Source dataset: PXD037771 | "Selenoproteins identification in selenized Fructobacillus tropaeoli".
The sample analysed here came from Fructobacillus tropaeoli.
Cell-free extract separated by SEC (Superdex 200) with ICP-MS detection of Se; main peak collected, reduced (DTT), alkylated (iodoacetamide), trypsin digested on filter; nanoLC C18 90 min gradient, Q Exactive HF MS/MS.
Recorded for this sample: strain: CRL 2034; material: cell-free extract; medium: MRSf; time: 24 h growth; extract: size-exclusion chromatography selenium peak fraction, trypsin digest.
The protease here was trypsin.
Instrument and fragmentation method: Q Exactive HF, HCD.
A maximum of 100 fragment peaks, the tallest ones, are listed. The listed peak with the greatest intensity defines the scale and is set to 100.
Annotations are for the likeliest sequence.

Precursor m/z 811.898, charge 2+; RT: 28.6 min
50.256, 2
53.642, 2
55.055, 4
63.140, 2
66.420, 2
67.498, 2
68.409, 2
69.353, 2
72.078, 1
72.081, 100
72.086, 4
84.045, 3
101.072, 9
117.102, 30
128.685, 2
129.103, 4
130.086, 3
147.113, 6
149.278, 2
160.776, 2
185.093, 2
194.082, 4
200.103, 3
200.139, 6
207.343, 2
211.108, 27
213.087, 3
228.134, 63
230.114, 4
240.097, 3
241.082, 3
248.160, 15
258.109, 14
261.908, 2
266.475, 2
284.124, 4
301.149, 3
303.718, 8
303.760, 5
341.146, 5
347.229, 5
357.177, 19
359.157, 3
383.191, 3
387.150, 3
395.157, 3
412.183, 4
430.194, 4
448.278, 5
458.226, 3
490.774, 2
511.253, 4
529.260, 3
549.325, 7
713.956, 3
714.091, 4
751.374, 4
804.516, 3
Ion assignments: y1 = 147.113, y2 = 248.160, y3 = 347.229, y4 = 448.278, y5 = 549.325, b2 = 228.134, b3 = 357.177, b4 = 458.226, b5 = 529.260, y1-H2O = 129.103, y1-NH3 = 130.086, b2-NH3 = 211.108, b5-H2O = 511.253, a2 = 200.139, internal AQ = 200.103, internal QT = 230.114, internal QE-H2O = 240.097, internal QE = 258.109, internal TAQ = 301.149, internal QET-H2O = 341.146, internal QET = 359.157, internal QETA = 430.194, immonium V = 72.081, immonium E-H2O = 84.045, immonium Q = 101.072
Peptide candidates: {"VQETAQTNSDTTVTK": 0.99}
Explained intensity: 72%
Bonds covered: 9 of 14
Protein's organism: Fructobacillus tropaeoli
Observed mass: 1621.781 Da
Order taken from the database: V1-Q2, Q6-D10